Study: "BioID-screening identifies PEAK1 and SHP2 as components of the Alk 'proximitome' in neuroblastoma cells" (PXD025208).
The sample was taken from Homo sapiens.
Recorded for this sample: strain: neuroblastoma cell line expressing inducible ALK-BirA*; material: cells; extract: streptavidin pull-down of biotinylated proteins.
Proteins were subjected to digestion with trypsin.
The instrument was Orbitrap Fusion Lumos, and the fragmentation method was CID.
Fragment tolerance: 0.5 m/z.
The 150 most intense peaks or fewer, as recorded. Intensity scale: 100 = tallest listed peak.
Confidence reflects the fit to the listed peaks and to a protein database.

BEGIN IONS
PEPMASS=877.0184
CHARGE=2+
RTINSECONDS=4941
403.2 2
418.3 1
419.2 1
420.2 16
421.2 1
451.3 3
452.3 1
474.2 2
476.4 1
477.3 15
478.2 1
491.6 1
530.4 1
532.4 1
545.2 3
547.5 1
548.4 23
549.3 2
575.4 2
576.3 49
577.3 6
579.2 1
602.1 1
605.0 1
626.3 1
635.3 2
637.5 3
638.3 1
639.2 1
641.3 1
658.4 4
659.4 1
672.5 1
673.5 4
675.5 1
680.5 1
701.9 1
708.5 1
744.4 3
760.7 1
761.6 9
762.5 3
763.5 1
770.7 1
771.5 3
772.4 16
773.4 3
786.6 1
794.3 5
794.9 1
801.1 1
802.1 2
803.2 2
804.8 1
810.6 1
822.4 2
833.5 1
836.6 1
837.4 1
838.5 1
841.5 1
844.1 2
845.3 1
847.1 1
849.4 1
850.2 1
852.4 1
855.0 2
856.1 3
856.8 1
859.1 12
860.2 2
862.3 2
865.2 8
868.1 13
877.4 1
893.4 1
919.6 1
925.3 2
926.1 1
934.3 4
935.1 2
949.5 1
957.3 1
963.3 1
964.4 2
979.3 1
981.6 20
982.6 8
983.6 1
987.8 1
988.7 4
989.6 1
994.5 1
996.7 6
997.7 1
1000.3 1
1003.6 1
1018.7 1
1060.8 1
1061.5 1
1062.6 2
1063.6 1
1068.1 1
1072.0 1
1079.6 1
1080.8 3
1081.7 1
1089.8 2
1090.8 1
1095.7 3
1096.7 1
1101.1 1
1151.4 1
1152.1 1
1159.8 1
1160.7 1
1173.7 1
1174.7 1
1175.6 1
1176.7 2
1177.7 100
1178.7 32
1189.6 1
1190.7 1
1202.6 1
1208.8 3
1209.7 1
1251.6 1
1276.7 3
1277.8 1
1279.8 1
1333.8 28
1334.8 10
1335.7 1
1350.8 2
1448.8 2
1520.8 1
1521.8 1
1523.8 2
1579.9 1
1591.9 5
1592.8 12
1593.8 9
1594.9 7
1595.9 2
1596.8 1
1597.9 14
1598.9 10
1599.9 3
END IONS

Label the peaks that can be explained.
420.2 b1, 421.2 b1 isotope, 477.3 b2, 478.2 b2 isotope, 545.2 y7, 548.4 a3, 576.3 b3, 577.3 b3 isotope, 658.4 y8, 659.4 y8 isotope, 673.5 b4, 744.4 a5, 771.5 y9, 772.4 b5, 773.4 b5 isotope, 868.1 precursor-H2O^2+, 981.6 y11, 982.6 b7, 983.6 b7 isotope, 1080.8 y12, 1081.7 y12 isotope, 1095.7 b8, 1096.7 b8 isotope, 1177.7 y13, 1178.7 y13 isotope, 1208.8 b9, 1209.7 b9 isotope, 1276.7 y14, 1277.8 y14 isotope, 1333.8 y15, 1334.8 y15 isotope, 1350.8 b11

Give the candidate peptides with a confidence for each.
(tmtpro)-DGVPVPLIIAAGGGGR
Est. probability: 0.99
Competing matches: none found

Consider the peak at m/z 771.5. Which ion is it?
m/z 771.5 is assigned as y9, that is, the last 9 residues (IIAAGGGGR), charge 1+.